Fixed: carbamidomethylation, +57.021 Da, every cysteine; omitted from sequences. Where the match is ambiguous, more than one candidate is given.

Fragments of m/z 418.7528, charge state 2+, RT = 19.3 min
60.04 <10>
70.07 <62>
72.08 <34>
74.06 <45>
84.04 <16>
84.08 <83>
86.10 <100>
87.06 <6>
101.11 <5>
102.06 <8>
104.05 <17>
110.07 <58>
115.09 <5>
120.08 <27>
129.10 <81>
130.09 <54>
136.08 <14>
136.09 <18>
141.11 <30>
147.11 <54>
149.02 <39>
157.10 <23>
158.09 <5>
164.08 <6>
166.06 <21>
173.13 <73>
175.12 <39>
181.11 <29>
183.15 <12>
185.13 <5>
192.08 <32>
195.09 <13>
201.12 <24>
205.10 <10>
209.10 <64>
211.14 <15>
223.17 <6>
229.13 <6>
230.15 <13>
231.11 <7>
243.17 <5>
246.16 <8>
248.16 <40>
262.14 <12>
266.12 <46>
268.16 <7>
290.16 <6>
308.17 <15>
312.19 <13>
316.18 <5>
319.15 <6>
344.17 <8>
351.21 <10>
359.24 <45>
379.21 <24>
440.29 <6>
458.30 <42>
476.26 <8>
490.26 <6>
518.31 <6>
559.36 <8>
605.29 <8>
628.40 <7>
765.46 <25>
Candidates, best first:
1. AHGIPLTK (firm)
Modified residues: none
Formula: C38H65N11O10
Bond coverage: 7 of 7
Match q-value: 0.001
Species: Schistosoma mansoni
Neutral mass: 835.491 Da
Peptide ends: one end was not made by the enzyme
Residues whose order the peaks leave open: none
Annotation: 147.11 -> y1, 248.16 -> y2, 458.30 -> y4, 628.40 -> y6, 765.46 -> y7, 209.10 -> b2, 266.12 -> b3, 379.21 -> b4, 476.26 -> b5, 129.10 -> y1-H2O, 130.09 -> y1-NH3, 230.15 -> y2-H2O, 440.29 -> y4-H2O, 181.11 -> a2, 351.21 -> a4, 183.15 -> IP-CO internal, 195.09 -> HG internal, 211.14 -> IP internal, 268.16 -> GIP internal, 308.17 -> HGI internal, 312.19 -> PLT internal, 70.07 -> immonium P, 74.06 -> immonium T, 84.08 -> immonium K-NH3, 86.10 -> immonium L/I, 101.11 -> immonium K, 110.07 -> immonium H

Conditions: Organism of origin: Schistosoma mansoni. Proteolysis was carried out with trypsin.